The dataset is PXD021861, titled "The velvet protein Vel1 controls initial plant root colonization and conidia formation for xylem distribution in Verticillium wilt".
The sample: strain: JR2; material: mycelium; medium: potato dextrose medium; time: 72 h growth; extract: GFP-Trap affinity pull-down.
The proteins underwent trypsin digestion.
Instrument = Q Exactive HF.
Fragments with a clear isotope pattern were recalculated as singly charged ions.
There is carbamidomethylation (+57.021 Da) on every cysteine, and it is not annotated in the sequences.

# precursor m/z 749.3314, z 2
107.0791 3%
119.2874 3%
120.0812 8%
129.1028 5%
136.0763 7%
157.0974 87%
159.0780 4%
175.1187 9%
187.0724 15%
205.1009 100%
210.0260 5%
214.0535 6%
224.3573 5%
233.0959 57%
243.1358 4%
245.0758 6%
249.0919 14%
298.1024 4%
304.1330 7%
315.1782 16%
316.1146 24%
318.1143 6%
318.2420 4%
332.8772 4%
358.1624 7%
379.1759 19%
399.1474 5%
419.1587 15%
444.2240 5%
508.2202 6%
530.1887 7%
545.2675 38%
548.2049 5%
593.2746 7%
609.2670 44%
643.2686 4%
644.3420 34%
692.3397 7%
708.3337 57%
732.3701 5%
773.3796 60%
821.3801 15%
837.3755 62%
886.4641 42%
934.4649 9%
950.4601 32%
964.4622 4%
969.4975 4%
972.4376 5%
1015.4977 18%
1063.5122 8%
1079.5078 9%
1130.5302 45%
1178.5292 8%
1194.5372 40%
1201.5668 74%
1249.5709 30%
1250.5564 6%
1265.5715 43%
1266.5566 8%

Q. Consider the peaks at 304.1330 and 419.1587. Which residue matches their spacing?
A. The two peaks differ by 115.0257; this matches aspartate (D), residue mass 115.0269.

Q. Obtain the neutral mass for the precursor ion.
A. The m/z less the proton mass (1.00728), all multiplied by 2, is 1496.648 Da.

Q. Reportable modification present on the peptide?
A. Yes. Modification list: oxidation on M12.

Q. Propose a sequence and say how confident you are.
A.
* TMADELEVTEGM[+15.9949]R | 0.99

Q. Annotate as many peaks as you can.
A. 159.0780 -> internal AD-CO | 175.1187 -> y1+ | 187.0724 -> internal AD | 205.1009 -> a2+ | 233.0959 -> b2+ | 243.1358 -> internal EL | 245.0758 -> internal DE | 298.1024 -> internal ADE-H2O | 304.1330 -> b3+ | 315.1782 -> y3-CH4SO+ | 316.1146 -> internal ADE | 318.1143 -> internal MAD | 358.1624 -> internal DEL | 379.1759 -> y3+ | 419.1587 -> b4+ | 444.2240 -> y4-CH4SO+ | 508.2202 -> y4+ | 530.1887 -> b5-H2O+ | 545.2675 -> y5-CH4SO+ | 548.2049 -> b5+ | 609.2670 -> y5+ | 643.2686 -> b6-H2O+ | 644.3420 -> y6-CH4SO+ | 708.3337 -> y6+ | 773.3796 -> y7-CH4SO+ | 837.3755 -> y7+ | 886.4641 -> y8-CH4SO+ | 950.4601 -> y8+ | 972.4376 -> b9-H2O+ | 1079.5078 -> y9+ | 1130.5302 -> y10-CH4SO+ | 1194.5372 -> y10+ | 1201.5668 -> y11-CH4SO+ | 1265.5715 -> y11+

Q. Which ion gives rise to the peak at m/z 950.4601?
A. The signal at m/z 950.4601 is annotated y8+: the last 8 residues (LEVTEGMR), charge 1+.